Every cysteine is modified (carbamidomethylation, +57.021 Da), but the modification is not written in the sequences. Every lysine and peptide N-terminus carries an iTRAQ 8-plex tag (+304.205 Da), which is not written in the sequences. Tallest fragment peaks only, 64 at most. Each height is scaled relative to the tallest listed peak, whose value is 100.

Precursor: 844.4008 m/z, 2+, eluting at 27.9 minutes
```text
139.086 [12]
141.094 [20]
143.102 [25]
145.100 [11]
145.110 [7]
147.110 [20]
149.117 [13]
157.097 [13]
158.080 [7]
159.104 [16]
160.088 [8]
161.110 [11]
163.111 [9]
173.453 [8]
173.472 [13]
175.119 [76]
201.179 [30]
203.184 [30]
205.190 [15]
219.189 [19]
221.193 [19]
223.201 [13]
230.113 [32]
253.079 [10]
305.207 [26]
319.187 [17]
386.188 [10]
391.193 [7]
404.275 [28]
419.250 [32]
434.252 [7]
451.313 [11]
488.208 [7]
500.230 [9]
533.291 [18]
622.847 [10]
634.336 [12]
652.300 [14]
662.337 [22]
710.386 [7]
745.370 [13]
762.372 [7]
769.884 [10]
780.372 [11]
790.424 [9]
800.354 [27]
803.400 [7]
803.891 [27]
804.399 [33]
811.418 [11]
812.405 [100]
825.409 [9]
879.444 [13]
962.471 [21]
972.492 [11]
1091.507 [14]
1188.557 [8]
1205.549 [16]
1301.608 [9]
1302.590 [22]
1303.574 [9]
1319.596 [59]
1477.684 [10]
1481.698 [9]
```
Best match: NNEM(+15.99)VQFNTDR
Estimated confidence: confident, 99%
Formula: C62[13C]7H110N21[15N]O25S; Precursor error: -4.0 ppm; Matched intensity: 32%; Precursor neutral mass: 1686.787 Da; Residues the ladder does not order: F7-N8, T9-D10
Interpreted peaks: 175.12 y1 | 391.19 y3 | 419.25 b1 | 488.21 y4-NH3 | 533.29 b2 | 634.34 a3 | 652.30 y5 | 662.34 b3 | 780.37 y6 | 812.41 parent-CH4SO(2+) | 879.44 y7 | 962.47 y8-CH4SO | 1091.51 y9-CH4SO | 1205.55 y10-CH4SO

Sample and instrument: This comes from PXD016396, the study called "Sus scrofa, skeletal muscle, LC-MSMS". The biological source of the sample is Sus scrofa domesticus. Proteins were digested with trypsin. The measurements used Orbitrap Fusion as the mass spectrometer and HCD for fragmentation.